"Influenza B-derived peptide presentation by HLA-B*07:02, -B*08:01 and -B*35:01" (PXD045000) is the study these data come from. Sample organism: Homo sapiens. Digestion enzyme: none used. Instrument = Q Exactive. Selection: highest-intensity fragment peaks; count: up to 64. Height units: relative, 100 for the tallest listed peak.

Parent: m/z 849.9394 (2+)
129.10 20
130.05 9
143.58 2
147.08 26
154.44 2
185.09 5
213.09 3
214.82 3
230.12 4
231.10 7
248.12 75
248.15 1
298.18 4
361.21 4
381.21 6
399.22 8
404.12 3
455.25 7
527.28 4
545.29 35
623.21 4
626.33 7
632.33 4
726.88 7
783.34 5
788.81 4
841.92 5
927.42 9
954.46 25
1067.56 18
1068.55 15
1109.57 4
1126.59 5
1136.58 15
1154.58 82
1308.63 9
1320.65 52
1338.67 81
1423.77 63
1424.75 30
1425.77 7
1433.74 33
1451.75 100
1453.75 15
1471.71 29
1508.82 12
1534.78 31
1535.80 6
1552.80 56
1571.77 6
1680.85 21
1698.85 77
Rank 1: KVYYREDLSPSITQ, 99%
Modified residues: none
Precursor error: +1.1 ppm
Intensity explained: 68%
Bonds covered: 9 of 13
Source protein: Nidogen-1 (NID1, P14543)
Protein positions: 119-132
Organism: Homo sapiens
Precursor neutral mass: 1697.864 Da
Annotated peaks:
m/z 147.08: y1
m/z 248.12: y2
m/z 361.21: y3
m/z 545.29: y5
m/z 632.33: y6
m/z 1308.63: y11
m/z 1471.71: y12
m/z 954.46: b7
m/z 1067.56: b8
m/z 1154.58: b9
m/z 626.33: b10²⁺
m/z 1338.67: b11
m/z 1451.75: b12
m/z 1552.80: b13
m/z 130.05: y1-NH3
m/z 230.12: y2-H2O
m/z 231.10: y2-NH3
m/z 527.28: y5-H2O
m/z 1136.58: b9-H2O
m/z 1320.65: b11-H2O
m/z 1433.74: b12-H2O
m/z 1534.78: b13-H2O
m/z 1126.59: a9
m/z 185.09: int. SP
m/z 298.18: int. LSP
m/z 399.22: int. PSIT